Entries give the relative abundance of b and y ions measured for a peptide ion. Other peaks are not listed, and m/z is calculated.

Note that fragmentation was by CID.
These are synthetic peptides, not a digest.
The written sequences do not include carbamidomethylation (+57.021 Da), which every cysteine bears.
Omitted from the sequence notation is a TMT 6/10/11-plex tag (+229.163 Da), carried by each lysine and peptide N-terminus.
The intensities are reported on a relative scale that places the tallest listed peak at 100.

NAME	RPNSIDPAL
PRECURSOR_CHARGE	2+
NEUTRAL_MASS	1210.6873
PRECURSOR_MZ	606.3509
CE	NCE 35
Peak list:
m/z=300.192, i=4, label=y3
m/z=342.703, i=2, label=b4²⁺
m/z=386.271, i=1, label=b1
m/z=399.245, i=2, label=b5²⁺
m/z=456.759, i=100, label=b6²⁺
m/z=505.285, i=2, label=b7²⁺
m/z=540.804, i=9, label=b8²⁺
m/z=797.483, i=2, label=b5
m/z=912.510, i=13, label=b6

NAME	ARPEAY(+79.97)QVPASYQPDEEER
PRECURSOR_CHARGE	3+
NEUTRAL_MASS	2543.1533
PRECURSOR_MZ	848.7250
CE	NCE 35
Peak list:
m/z=301.207, i=1, label=b1
m/z=304.162, i=4, label=y2
m/z=342.206, i=7, label=b4²⁺
m/z=377.724, i=3, label=b5²⁺
m/z=433.204, i=3, label=y3
m/z=457.308, i=9, label=b2
m/z=499.239, i=10, label=b6²⁺
m/z=554.361, i=3, label=b3
m/z=562.247, i=13, label=y4
m/z=563.268, i=63, label=b7²⁺
m/z=612.262, i=2, label=y10²⁺
m/z=612.802, i=100, label=b8²⁺
m/z=661.329, i=32, label=b9²⁺
m/z=677.274, i=2, label=y5
m/z=683.404, i=3, label=b4
m/z=696.847, i=17, label=b10²⁺
m/z=710.323, i=4, label=y12²⁺
m/z=740.363, i=6, label=b11²⁺
m/z=754.441, i=2, label=b5
m/z=774.326, i=61, label=y6
m/z=821.895, i=15, label=b12²⁺
m/z=885.924, i=28, label=b13²⁺
m/z=902.385, i=10, label=y7
m/z=934.451, i=1, label=b14²⁺
m/z=991.964, i=6, label=b15²⁺
m/z=997.471, i=3, label=b6
m/z=1044.433, i=4, label=y17²⁺
m/z=1056.485, i=4, label=b16²⁺
m/z=1065.448, i=13, label=y8
m/z=1121.007, i=6, label=b17²⁺
m/z=1122.484, i=2, label=y18²⁺
m/z=1125.529, i=9, label=b7
m/z=1152.480, i=18, label=y9
m/z=1185.528, i=6, label=b18²⁺
m/z=1223.517, i=9, label=y10
m/z=1224.598, i=45, label=b8
m/z=1320.570, i=61, label=y11
m/z=1321.650, i=33, label=b9
m/z=1392.687, i=1, label=b10
m/z=1419.639, i=2, label=y12
m/z=1861.764, i=1, label=y15